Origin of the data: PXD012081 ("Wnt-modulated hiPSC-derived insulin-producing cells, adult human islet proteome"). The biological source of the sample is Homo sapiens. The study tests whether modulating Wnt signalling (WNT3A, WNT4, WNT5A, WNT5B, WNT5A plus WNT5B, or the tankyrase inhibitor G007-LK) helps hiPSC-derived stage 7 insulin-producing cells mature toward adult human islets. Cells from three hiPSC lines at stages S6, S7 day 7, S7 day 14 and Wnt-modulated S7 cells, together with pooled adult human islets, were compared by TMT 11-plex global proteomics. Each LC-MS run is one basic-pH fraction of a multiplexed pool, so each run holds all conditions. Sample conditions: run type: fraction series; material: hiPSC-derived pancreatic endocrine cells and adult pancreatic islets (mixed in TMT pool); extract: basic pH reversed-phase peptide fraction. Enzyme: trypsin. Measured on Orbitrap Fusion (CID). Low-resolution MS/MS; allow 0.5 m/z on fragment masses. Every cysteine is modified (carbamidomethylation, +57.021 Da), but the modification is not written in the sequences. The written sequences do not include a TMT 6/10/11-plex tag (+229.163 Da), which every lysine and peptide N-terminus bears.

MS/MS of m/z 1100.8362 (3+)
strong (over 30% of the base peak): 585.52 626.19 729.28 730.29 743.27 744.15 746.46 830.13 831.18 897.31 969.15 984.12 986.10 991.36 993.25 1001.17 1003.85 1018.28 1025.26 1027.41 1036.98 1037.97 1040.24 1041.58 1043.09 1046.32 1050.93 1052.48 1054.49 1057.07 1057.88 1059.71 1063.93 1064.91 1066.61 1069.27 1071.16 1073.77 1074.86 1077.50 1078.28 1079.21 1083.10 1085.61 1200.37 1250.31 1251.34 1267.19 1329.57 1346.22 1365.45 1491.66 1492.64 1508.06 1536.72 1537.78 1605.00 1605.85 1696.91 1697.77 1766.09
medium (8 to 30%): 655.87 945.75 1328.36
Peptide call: ICPEPASSEQYLCGNDGVTYSSACHLR
Confidence: 99%
PTMs: only the fixed ones
Calculated monoisotopic mass: 3299.4848 Da
Precursor error: +0.6 ppm
Intensity explained: 30%
Source protein: Follistatin (FST, P19883)
Residues: 195-221
Measured neutral mass: 3299.487 Da
Order not shown by the fragments: I1-E4, P5-A6, S7-E9, L12-N15, V18-T19, S22-R27
Matched peaks: y6 = 743.27 | y7 = 830.13 | y8 = 993.25 | y11 = 1250.31 | y12 = 1365.45 | y18^2+ = 1050.93 | b4 = 729.28 | b6 = 897.31 | b9 = 1200.37 | b10 = 1328.36 | b11 = 1491.66 | b17^2+ = 1054.49 | y5 or b10-H2O^2+ = 655.87 | b4 13C = 730.29 | y6 13C = 744.15 | y11 13C = 1251.34 | b11 13C = 1492.64